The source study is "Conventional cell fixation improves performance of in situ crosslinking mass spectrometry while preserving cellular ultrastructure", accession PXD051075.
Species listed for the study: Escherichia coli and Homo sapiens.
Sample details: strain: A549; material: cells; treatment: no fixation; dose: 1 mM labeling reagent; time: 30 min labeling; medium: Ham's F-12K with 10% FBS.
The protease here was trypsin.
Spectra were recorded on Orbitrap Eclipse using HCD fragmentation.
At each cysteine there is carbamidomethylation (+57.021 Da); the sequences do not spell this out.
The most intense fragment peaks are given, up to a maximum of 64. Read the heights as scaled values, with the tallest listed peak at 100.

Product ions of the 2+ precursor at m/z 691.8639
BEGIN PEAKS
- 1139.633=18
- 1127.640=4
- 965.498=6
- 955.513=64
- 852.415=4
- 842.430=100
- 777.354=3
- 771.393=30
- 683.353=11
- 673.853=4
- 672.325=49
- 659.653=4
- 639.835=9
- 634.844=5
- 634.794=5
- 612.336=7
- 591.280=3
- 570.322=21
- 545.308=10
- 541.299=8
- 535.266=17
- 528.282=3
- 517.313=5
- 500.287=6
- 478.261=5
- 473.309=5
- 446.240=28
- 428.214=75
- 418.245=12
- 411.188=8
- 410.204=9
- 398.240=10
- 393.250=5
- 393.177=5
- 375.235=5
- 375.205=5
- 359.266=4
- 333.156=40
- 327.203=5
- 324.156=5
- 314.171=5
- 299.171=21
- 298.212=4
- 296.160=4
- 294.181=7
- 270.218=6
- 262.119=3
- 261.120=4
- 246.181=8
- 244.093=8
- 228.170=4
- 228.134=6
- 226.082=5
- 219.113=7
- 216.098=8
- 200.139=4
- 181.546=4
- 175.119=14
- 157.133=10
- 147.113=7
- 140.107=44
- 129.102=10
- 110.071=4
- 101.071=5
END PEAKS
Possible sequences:
* NEK[Propionyl]IAVHCTVR | fairly confident, 90%
Error: -0.3 ppm
Share of listed intensity explained: 59%
Cleavages seen: 9 of 10
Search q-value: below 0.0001
Protein: Large ribosomal subunit protein uL5 (RPL11, P62913)
Location: 65-75
Measured neutral mass: 1381.713 Da
Ion assignments:
842.430: y7
428.214: b3
955.513: y8
672.325: y5
771.393: y6
570.322: y9++
1139.633: y9
535.266: y4
175.119: y1
683.353: precursor-NH3++
410.204: b3-H2O
411.188: b3-NH3
541.299: b4
244.093: b2
216.098: a2
612.336: b5
270.218: internal K[Propionyl]I-CO
634.844: y10++
314.171: internal EK[Propionyl]
478.261: y8++
226.082: b2-H2O
375.235: y3
298.212: internal K[Propionyl]I
110.071: imm H
296.160: internal EK[Propionyl]-H2O